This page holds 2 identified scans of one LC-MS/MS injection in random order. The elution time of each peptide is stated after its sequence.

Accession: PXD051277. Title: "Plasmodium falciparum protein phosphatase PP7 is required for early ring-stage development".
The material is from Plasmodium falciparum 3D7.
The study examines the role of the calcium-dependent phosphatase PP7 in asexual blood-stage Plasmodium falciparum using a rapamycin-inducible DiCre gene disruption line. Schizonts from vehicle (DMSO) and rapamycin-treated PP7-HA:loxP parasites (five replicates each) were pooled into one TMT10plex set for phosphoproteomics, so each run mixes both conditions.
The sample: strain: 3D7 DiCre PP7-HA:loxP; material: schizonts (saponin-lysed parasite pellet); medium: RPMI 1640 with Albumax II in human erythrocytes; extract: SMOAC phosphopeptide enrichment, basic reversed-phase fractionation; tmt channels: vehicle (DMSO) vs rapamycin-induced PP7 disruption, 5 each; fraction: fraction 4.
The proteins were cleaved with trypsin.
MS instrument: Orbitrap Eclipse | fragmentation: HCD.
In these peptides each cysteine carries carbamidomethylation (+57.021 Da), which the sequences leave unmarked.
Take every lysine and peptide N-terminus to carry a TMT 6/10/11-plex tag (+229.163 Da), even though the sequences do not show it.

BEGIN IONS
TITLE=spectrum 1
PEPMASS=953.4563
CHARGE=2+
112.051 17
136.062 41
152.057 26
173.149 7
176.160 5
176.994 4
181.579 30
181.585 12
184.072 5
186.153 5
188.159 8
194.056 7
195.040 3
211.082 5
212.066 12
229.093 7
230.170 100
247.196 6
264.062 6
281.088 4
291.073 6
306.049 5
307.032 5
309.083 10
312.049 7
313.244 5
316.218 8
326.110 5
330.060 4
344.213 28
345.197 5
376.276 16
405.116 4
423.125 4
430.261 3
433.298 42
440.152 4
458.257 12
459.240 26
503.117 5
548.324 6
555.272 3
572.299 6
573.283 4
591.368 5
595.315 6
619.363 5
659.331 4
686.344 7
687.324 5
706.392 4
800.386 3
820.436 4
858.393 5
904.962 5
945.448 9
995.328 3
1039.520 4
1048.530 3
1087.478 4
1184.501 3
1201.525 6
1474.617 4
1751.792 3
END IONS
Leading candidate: NDNNGNNNNSADGK
Estimated probability: 99%
Identified fragments: 230.170 -> cleaved tag, 316.218 -> a1, 344.213 -> b1, 376.276 -> y1, 433.298 -> y2, 459.240 -> b2, 548.324 -> y3, 555.272 -> b3-H2O, 573.283 -> b3, 619.363 -> y4, 659.331 -> a4, 687.324 -> b4, 706.392 -> y5, 820.436 -> y6, 858.393 -> b6, 1048.530 -> y8
tR = 21.8 min

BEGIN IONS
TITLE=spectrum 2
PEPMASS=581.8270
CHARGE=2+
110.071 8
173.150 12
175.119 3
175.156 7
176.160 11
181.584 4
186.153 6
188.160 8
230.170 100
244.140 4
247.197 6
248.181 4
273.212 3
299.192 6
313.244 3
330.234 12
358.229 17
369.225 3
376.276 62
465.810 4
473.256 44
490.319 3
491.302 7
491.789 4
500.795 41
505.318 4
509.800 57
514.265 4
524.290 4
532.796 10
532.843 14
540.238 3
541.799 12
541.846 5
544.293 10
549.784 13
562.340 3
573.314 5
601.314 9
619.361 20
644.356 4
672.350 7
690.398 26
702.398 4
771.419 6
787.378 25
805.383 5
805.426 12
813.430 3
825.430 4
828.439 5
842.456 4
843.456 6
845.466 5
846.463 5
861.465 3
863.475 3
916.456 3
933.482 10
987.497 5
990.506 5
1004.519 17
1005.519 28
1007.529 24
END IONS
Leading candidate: QDAGADK
Estimated probability: 99%
Identified fragments: 230.170 -> cleaved tag, 330.234 -> a1, 358.229 -> b1, 376.276 -> y1, 473.256 -> b2, 491.302 -> y2, 544.293 -> b3, 562.340 -> y3, 573.314 -> precursor-NH3 2+, 601.314 -> b4, 619.361 -> y4, 644.356 -> a5, 672.350 -> b5, 690.398 -> y5, 787.378 -> b6, 805.426 -> y6
tR = 24.0 min